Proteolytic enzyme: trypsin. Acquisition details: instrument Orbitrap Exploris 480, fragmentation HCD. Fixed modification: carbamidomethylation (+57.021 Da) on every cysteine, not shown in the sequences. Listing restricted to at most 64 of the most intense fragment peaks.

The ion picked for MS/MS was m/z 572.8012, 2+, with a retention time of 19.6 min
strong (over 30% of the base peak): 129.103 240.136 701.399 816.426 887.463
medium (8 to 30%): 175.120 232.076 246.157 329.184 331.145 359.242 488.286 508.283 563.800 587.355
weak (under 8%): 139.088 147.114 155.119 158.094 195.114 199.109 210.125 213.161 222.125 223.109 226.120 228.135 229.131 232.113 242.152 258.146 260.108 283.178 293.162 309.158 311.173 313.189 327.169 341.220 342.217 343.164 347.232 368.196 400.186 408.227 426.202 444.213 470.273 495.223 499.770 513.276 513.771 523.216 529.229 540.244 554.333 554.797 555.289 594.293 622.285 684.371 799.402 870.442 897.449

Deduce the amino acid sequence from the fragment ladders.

At charge 2+, a precursor m/z of 572.8012 gives a neutral mass of 1143.588 Da.

y series, read from the C-terminus, beginning at water plus a proton (19.018):
y1 175.120: +156.102 = R
y2 246.157: +71.037 = A
y3 359.242: +113.085 = L/I
y4 488.286: +129.044 = E
y5 587.355: +99.069 = V
y6 701.399: +114.044 = N
y7 816.426: +115.027 = D
y8 887.463: +71.037 = A
Remainder from the last y ion to MH+: 257.13 = possibly A + W, or E + K, or R + T

b ions read from the N-terminal end; the starting point is a proton (1.007):
b2 258.146: +257.139 = possibly E + K, or R + T
b3 329.184: +71.038 = A
b4 444.213: +115.029 = D

So far the sequence reads [gap 257.139]ADNVELAR, with masses in place of the unread parts. I and L are not distinguished.

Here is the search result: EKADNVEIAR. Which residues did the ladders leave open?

EK accounts for the 257.139 gap (calc. 257.138).
Its calculated mass is 1143.588 Da, and the precursor gives 1143.588.

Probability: 0.99
Ion assignments: y1 at 175.120 | y2 at 246.157 | y3 at 359.242 | y4 at 488.286 | y5 at 587.355 | y6 at 701.399 | y7 at 816.426 | y8 at 887.463 | y9^2 at 508.283 | b2 at 258.146 | b3 at 329.184 | b4 at 444.213 | y1-NH3 at 158.094 | y2-NH3 at 229.131 | y3-NH3 at 342.217 | y4-H2O at 470.273 | y6-NH3 at 684.371 | y7-NH3 at 799.402 | y8-NH3 at 870.442 | y9-NH3^2 at 499.770 | b2-H2O at 240.136 | b3-H2O at 311.173 | b4-H2O at 426.202 | b5-H2O at 540.244 | p-H2O^2 at 563.800 | internal NVE at 343.164 | internal ADNV at 400.186